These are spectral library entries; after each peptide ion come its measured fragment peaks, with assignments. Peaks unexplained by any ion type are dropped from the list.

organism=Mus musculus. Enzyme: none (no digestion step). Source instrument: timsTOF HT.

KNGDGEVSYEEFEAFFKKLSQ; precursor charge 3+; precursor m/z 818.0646
347.194 138 y3
375.727 130 y6 2+
406.162 81 internal EEF
415.194 336 b4
449.267 272 y7 2+
475.288 217 y4
484.782 345 y8 2+
540.236 82 b10 2+
549.306 150 y9 2+
551.335 83 internal FFKK
601.259 181 b6
603.383 333 y5
604.759 372 b11 2+
622.836 148 y10 2+
678.295 121 b12 2+
687.357 128 y11 2+
700.332 402 b7
742.820 97 b13 2+
750.454 379 y6
751.878 117 y12 2+
787.360 335 b8
812.061 305 parent-H2O 3+
812.388 999 parent-NH3 3+
876.924 117 y14 2+
877.434 148 y14 2+ isotope
897.521 343 y7
926.459 98 y15 2+
926.963 158 y15 2+ isotope
950.414 196 b9
968.562 287 y8
1019.485 82 y17 2+
1053.495 82 b18 2+
1053.997 139 b18 2+ isotope
1110.033 83 b19 2+
1110.541 169 b19 2+ isotope
1153.548 90 b20 2+
1154.060 160 b20 2+ isotope
1162.535 320 y20 2+
1208.511 212 b11
Confidence in the match: very strong, 99%

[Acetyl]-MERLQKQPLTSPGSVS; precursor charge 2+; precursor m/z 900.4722
446.222 999 y5
533.257 222 y6
634.303 102 y7
700.348 80 b5
740.413 75 y14-H2O 2+
798.405 109 b14 2+
798.912 199 b14 2+ isotope
828.434 343 b6
838.940 59 b15-H2O 2+
844.443 499 y9
847.960 216 b15 2+
848.457 324 b15 2+ isotope
891.477 92 parent-H2O 2+
891.967 412 parent-NH3 2+
956.494 535 b7
972.500 200 y10
1166.635 93 b9
Confidence in the match: very strong, 99%

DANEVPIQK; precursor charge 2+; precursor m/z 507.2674
257.159 77 y2-H2O
275.171 122 y2
339.205 216 internal PIQ
430.165 69 b4
485.305 999 y4
584.379 352 y5
713.424 89 y6
827.464 153 y7
Confidence in the match: very strong, 99%

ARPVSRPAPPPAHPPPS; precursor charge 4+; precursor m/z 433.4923
203.101 86 y2
211.117 89 b2-NH3
282.140 72 y3-H2O
300.155 52 y3
376.217 67 b11 3+
397.207 101 y4
409.741 50 b8-NH3 2+
418.248 999 b8 2+
466.779 146 b9 2+
477.935 161 b14 3+
511.298 95 b5
599.351 282 b12 2+
605.309 50 y6
667.885 45 b13 2+
668.384 56 b13 2+ isotope
Confidence in the match: very strong, 99%